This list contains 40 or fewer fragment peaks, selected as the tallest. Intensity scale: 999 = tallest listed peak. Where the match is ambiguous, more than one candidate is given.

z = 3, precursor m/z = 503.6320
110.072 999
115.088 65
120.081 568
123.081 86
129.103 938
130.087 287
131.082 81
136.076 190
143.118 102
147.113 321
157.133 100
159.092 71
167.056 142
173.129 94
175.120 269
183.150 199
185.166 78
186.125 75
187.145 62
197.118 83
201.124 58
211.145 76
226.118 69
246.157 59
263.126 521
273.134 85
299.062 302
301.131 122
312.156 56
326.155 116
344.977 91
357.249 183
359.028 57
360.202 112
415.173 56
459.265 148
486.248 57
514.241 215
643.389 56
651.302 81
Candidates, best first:
- HYNVHFIKLPIK (confidence 99%)
Elemental formula: C74H113N19O15
Theoretical neutral mass: 1507.8664 Da
Precursor mass error: +5.2 ppm
Explained intensity: 61%
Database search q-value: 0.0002
Residues the ladder does not order: H1-Y2, F6-L9, P10-I11
Fragment matches:
110.072 999 imm. H
115.088 65 unknown
120.081 568 imm. F
123.081 86 unknown
129.103 938 y1-H2O
130.087 287 y1-NH3
131.082 81 unknown
136.076 190 imm. Y
143.118 102 unknown
147.113 321 y1
157.133 100 unknown
159.092 71 unknown
167.056 142 unknown
173.129 94 unknown
175.120 269 unknown
183.150 199 int. LP-CO
185.166 78 unknown
186.125 75 unknown
187.145 62 unknown
197.118 83 unknown
201.124 58 unknown
211.145 76 int. LP
226.118 69 unknown
246.157 59 unknown
263.126 521 unknown
273.134 85 a2
299.062 302 unknown
301.131 122 b2
312.156 56 unknown
326.155 116 b5(2+)
344.977 91 unknown
357.249 183 y3
359.028 57 unknown
360.202 112 unknown
415.173 56 b3
459.265 148 unknown
486.248 57 a4
514.241 215 b4
643.389 56 unknown
651.302 81 b5

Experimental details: Biological source: Nitrospira moscoviensis. Proteolysis was carried out with trypsin. Mass spectrometer used: Q Exactive.